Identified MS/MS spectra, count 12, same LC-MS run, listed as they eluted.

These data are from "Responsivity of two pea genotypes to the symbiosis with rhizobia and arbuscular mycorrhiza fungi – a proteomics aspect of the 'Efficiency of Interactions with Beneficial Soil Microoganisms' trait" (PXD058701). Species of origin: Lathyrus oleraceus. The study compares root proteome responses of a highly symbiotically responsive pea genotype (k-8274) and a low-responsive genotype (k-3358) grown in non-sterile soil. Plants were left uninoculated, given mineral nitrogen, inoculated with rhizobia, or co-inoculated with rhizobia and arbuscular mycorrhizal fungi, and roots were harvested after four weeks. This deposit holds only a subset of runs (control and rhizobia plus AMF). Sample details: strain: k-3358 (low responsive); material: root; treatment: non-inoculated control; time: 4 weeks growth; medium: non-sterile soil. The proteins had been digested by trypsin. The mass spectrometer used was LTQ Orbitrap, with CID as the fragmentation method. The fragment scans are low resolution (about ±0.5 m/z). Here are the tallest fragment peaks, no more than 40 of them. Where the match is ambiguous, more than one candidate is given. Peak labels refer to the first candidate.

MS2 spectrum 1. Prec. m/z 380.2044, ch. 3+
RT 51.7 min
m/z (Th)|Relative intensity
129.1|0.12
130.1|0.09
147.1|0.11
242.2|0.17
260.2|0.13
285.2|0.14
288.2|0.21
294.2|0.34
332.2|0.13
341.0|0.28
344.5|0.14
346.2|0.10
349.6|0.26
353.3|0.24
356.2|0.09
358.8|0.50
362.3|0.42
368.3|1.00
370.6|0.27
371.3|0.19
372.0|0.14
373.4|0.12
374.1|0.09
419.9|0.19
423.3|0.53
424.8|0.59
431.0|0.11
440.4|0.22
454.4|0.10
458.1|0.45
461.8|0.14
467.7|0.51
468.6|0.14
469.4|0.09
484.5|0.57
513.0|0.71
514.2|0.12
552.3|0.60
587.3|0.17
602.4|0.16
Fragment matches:
147.1 → y1
260.2 → y2
423.3 → y3
552.3 → y4
242.2 → b2
458.1 → b4
587.3 → b5
294.2 → b5²⁺
358.8 → b6²⁺
129.1 → y1-H2O
285.2 → b5-H2O²⁺
349.6 → b6-H2O²⁺
440.4 → b7²⁺ or y7-H2O²⁺
Assignment: KISEEEYIK
Confidence in the match: 99%
Intensity explained: 35%; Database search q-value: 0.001; Observed mass: 1137.591 Da

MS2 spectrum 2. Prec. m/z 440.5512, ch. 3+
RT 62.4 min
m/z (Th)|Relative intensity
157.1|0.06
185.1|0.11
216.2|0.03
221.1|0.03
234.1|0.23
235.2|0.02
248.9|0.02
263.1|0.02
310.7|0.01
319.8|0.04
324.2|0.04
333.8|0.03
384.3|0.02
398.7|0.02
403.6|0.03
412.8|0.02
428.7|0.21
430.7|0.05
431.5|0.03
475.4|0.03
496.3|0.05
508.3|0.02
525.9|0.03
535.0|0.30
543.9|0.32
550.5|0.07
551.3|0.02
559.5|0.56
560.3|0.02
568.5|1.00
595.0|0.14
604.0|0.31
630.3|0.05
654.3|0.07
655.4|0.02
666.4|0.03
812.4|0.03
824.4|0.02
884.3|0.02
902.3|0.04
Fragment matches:
234.1 → y2
496.3 → y4
654.3 → y6
812.4 → y8
475.4 → y9²⁺
568.5 → y10²⁺
604.0 → y11²⁺
185.1 → b2
508.3 → b4
666.4 → b6
333.8 → b6²⁺
824.4 → b8
412.8 → b8²⁺
543.9 → b10²⁺
216.2 → y2-H2O
559.5 → y10-H2O²⁺
595.0 → y11-H2O²⁺
403.6 → b8-H2O²⁺
535.0 → b10-H2O²⁺
157.1 → a2
655.4 → y6 isotope
Assignment: LAWHSAGTFDSK
Confidence in the match: 99%
Intensity explained: 82%; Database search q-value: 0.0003; Observed mass: 1318.632 Da

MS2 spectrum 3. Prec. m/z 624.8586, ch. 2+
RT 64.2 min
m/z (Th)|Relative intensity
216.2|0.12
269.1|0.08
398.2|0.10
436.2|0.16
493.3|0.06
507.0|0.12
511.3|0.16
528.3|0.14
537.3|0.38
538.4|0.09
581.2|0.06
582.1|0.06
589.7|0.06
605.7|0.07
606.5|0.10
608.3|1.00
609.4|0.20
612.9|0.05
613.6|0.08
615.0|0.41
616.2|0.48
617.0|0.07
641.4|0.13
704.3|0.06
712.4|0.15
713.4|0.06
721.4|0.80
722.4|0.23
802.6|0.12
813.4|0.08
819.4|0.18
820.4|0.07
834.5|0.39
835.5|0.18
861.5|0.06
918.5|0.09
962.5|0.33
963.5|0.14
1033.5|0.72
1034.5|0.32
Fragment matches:
436.2 → y3
537.3 → y4
608.3 → y5
721.4 → y6
834.5 → y7
962.5 → y8
1033.5 → y9
581.2 → y10²⁺
216.2 → b2
528.3 → b5
641.4 → b6
712.4 → b7
813.4 → b8
704.3 → y6-NH3
269.1 → b3-H2O
398.2 → b4-NH3
511.3 → b5-NH3
616.2 → precursor-H2O²⁺
538.4 → y4 isotope
609.4 → y5 isotope
713.4 → b7 isotope
722.4 → y6 isotope
835.5 → y7 isotope
963.5 → y8 isotope
1034.5 → y9 isotope
Assignment: SKAQLIATFNR
Confidence in the match: 99%
Intensity explained: 80%; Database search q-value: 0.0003; Observed mass: 1247.703 Da

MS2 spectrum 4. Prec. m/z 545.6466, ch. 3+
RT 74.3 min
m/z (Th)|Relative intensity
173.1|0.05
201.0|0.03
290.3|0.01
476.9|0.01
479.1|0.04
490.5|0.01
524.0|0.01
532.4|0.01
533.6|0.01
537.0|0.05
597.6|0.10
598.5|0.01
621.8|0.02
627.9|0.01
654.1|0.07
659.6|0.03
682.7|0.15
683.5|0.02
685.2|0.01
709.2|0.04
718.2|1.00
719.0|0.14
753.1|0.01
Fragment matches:
597.6 → y9²⁺
654.1 → y10²⁺
682.7 → y11²⁺
718.2 → y12²⁺
479.1 → y12³⁺
201.0 → b2
709.2 → y12-H2O²⁺
173.1 → a2
Assignment: SIAGIITERDYLRK
Confidence in the match: 90%
Intensity explained: 80%; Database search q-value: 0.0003; Observed mass: 1633.918 Da

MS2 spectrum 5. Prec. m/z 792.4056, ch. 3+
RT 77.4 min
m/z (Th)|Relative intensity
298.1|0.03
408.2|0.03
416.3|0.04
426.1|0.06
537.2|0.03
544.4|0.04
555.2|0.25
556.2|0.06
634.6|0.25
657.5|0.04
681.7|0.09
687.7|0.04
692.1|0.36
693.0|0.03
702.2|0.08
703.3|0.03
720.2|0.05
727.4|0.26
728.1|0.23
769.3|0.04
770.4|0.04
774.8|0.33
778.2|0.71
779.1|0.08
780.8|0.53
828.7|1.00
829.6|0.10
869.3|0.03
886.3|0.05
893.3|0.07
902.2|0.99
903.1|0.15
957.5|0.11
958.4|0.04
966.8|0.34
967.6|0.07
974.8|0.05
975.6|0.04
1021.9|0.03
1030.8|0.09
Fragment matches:
416.3 → y4
544.4 → y5
657.5 → y6
634.6 → y12²⁺
692.1 → y13²⁺
727.4 → y14²⁺
778.2 → y15²⁺
828.7 → y16²⁺
902.2 → y17²⁺
966.8 → y18²⁺
1030.8 → y19²⁺
720.2 → b6
957.5 → y18-H2O²⁺
298.1 → b3-H2O
426.1 → b4-H2O
555.2 → b5-H2O
702.2 → b6-H2O
Assignment: EGEQEFTTADPATEVIIKPATK
Confidence in the match: 99%
Intensity explained: 68%; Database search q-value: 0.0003; Observed mass: 2374.195 Da

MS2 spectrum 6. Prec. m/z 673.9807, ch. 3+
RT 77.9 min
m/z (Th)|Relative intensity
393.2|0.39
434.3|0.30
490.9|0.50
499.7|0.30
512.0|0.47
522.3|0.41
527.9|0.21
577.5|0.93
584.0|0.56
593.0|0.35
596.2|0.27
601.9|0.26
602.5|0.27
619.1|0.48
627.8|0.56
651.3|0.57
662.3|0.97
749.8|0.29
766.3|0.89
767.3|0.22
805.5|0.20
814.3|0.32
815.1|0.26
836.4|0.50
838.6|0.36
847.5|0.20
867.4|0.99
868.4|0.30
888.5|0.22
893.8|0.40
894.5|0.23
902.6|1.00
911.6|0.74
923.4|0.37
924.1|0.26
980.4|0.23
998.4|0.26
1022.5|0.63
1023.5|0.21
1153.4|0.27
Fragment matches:
393.2 → y3
522.3 → y4
651.3 → y5
766.3 → y6
867.4 → y7
434.3 → y7²⁺
998.4 → y8
499.7 → y8²⁺
593.0 → y9²⁺
847.5 → y14²⁺
911.6 → y15²⁺
836.4 → b8
1022.5 → b9
512.0 → b9²⁺
1153.4 → b10
577.5 → b10²⁺
627.8 → b11²⁺
749.8 → b13²⁺
814.3 → b14²⁺
923.4 → b16²⁺
980.4 → y8-H2O
805.5 → b14-H2O²⁺
767.3 → y6 isotope
868.4 → y7 isotope
1023.5 → b9 isotope
Assignment: VVQVDHSAWMTDEEFAR
Confidence in the match: 99%
Intensity explained: 64%; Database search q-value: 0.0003; Observed mass: 2018.920 Da

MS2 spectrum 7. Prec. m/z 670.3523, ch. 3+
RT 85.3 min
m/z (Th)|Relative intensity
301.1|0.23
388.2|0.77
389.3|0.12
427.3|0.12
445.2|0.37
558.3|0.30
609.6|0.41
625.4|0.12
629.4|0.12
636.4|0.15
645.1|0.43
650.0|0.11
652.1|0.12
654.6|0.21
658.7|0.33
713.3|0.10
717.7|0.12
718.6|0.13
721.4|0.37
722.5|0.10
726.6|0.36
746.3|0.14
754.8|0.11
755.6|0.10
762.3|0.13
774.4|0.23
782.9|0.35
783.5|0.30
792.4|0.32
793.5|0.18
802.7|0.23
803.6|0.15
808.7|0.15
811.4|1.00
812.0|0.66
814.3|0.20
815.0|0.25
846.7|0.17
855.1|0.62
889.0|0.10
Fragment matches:
301.1 → y3
388.2 → y4
445.2 → y5
558.3 → y6
721.4 → y7
792.4 → y8
609.6 → b11²⁺
645.1 → b12²⁺
726.6 → b13²⁺
782.9 → b14²⁺
811.4 → b15²⁺
855.1 → b16²⁺
815.0 → y16-H2O²⁺
389.3 → y4 isotope
722.5 → y7 isotope
793.5 → y8 isotope
Assignment: SKFQDELIANAAYIGSPGK
Confidence in the match: 90%
Intensity explained: 59%; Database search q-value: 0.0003; Observed mass: 2008.035 Da

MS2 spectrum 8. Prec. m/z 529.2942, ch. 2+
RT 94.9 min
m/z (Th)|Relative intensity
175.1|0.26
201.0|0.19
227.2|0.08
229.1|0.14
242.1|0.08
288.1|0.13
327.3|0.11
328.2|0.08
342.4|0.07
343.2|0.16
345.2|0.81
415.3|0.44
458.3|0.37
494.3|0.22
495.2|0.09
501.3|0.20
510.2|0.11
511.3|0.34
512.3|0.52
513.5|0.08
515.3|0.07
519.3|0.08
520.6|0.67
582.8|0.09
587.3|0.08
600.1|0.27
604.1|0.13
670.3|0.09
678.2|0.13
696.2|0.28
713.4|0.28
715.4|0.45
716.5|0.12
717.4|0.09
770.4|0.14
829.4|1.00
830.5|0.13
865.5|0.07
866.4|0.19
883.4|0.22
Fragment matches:
175.1 → y1
288.1 → y2
345.2 → y3
458.3 → y4
715.4 → y6
829.4 → y7
415.3 → y7²⁺
229.1 → b2
343.2 → b3
600.1 → b5
713.4 → b6
770.4 → b7
883.4 → b8
327.3 → y3-H2O
865.5 → b8-H2O
866.4 → b8-NH3
201.0 → a2
511.3 → b4-H2O or y5-H2O
520.6 → precursor-H2O²⁺
716.5 → y6 isotope
830.5 → y7 isotope
Assignment: DLNWALGIR
Confidence in the match: 99%
Intensity explained: 72%; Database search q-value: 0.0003; Observed mass: 1056.574 Da

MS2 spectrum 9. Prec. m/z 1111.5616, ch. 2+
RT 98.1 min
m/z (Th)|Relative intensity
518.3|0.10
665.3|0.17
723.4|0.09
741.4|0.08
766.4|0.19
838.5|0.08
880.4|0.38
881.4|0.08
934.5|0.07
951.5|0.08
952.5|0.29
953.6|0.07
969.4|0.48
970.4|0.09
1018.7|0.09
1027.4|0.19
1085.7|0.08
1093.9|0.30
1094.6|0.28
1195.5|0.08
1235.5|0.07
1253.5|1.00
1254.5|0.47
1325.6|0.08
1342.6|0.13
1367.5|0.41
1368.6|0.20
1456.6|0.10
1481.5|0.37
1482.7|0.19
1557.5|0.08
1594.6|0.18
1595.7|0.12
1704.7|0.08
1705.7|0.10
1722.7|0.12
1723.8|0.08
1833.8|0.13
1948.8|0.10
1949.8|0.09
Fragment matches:
518.3 → y4
665.3 → y5
766.4 → y6
880.4 → y7
1027.4 → y8
1253.5 → y10
1367.5 → y11
1481.5 → y12
1594.6 → y13
1722.7 → y14
1018.7 → y17²⁺
741.4 → b7
1195.5 → b11
1342.6 → b12
1456.6 → b13
1833.8 → b16
1948.8 → b17
1235.5 → y10-H2O
1705.7 → y14-NH3
723.4 → b7-H2O
838.5 → b8-NH3
951.5 → b9-H2O
952.5 → b9-NH3
1325.6 → b12-NH3
969.4 → b9 or y16²⁺
1704.7 → b15 or y14-H2O
881.4 → y7 isotope
953.6 → b9-NH3 isotope
1254.5 → y10 isotope
1368.6 → y11 isotope
1482.7 → y12 isotope
1595.7 → y13 isotope
1723.8 → y14 isotope
1949.8 → b17 isotope
Assignment: SVVTLQLNNPEFNTFEDVR
Confidence in the match: 99%
Intensity explained: 88%; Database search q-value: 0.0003; Observed mass: 2221.109 Da

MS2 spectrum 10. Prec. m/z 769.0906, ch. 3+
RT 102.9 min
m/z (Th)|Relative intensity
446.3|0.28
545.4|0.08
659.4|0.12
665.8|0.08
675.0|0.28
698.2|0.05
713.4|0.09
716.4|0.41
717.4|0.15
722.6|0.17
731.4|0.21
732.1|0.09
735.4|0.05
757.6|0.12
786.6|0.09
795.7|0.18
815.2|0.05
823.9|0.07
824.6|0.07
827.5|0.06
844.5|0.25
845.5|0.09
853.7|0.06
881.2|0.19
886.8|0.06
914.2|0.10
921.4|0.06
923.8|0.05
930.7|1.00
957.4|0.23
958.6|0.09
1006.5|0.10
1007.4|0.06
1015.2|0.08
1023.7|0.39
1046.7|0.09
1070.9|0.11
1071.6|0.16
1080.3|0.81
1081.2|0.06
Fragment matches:
446.3 → y3
545.4 → y4
716.4 → y6
844.5 → y7
957.4 → y8
1070.9 → y9
1006.5 → b10
675.0 → b13²⁺
731.4 → b14²⁺
795.7 → b15²⁺
881.2 → b17²⁺
930.7 → b18²⁺
1023.7 → b19²⁺
1080.3 → b20²⁺
827.5 → y7-NH3
665.8 → b13-H2O²⁺
722.6 → b14-H2O²⁺
786.6 → b15-H2O²⁺
659.4 → y5 or b7
717.4 → y6 isotope
845.5 → y7 isotope
958.6 → y8 isotope
1007.4 → b10 isotope
Assignment: TAAEASKFTVTQLIQGNVWLK
Confidence in the match: 99%
Intensity explained: 81%; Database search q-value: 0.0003; Observed mass: 2304.250 Da

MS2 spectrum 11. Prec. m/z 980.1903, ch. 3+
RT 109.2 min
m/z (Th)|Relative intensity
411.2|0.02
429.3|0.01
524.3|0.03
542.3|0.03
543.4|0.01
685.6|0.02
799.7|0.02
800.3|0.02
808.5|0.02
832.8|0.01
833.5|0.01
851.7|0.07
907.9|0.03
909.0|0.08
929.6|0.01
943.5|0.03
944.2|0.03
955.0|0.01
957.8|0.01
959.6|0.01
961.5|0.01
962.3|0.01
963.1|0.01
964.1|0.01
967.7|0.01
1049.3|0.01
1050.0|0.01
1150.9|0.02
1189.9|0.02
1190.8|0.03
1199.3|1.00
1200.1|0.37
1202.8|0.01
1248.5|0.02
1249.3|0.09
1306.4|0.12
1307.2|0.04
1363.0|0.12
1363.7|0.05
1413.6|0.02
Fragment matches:
851.7 → y15²⁺
907.9 → y16²⁺
943.5 → y17²⁺
1199.3 → y22²⁺
1306.4 → y24²⁺
1363.0 → y25²⁺
909.0 → y25³⁺
542.3 → b5
524.3 → b5-H2O
543.4 → b5 isotope
Assignment: ITLDVPSDLVALSNMPVAEEKIDNNLK
Confidence in the match: 90%
Intensity explained: 61%; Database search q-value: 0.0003; Observed mass: 2937.549 Da

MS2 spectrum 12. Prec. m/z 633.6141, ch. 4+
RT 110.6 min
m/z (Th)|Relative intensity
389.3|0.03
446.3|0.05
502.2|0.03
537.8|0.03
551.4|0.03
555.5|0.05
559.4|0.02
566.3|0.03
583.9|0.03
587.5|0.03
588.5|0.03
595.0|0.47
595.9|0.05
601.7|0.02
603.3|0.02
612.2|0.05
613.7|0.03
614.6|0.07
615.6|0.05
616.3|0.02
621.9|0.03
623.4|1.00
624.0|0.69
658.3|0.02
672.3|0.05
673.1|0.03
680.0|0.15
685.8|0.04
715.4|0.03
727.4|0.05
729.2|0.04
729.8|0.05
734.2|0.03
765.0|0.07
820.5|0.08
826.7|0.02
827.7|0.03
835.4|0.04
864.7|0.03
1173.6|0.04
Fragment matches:
595.0 → y12²⁺
623.4 → y13²⁺
680.0 → y14²⁺
765.0 → y16²⁺
389.3 → b7²⁺
537.8 → b10²⁺
1173.6 → b11
715.4 → y7-NH3
Assignment: MKVIAAYLLAVLGGNTSPSAADIKK
Confidence in the match: 90%
Intensity explained: 49%; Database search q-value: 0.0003; Observed mass: 2530.427 Da